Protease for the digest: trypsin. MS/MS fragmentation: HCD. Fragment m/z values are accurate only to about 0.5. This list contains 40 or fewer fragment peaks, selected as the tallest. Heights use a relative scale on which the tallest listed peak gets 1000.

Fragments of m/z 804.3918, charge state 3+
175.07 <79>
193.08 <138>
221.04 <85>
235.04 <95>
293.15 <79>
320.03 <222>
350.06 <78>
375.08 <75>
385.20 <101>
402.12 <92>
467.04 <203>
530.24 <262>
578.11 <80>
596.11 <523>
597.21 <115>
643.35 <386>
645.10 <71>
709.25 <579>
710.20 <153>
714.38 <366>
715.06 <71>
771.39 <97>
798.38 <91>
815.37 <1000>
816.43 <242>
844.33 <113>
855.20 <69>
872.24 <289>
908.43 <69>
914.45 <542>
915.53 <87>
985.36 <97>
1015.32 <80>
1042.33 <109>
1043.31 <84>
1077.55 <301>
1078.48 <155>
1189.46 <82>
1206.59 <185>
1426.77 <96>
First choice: [+57.0215]-M[+15.9949]DFELYLGYEYVTALQNLR (prob. 0.65); else M[+15.9949]D[+57.0215]FELYLGYEYVTALQNLR (prob. 0.25)
Same sequence; the site is what is uncertain.
Measured neutral mass: 2410.154 Da
Annotated peaks (best match):
815.37 y7
709.25 b5
914.45 y8
596.11 b4
643.35 y5
714.38 y6
1077.55 y9
872.24 b6
530.24 y4
816.43 y7+i
320.03 b2
467.04 b3
1206.59 y10
1078.48 y9+i
710.20 b5+i
597.21 b4+i
844.33 a6
1042.33 b8
385.20 y3-NH3
985.36 b7
1426.77 y12
402.12 y3
915.53 y8+i
1043.31 b8+i
578.11 b4-H2O
175.07 y1
855.20 b6-NH3
908.43 y15(2+)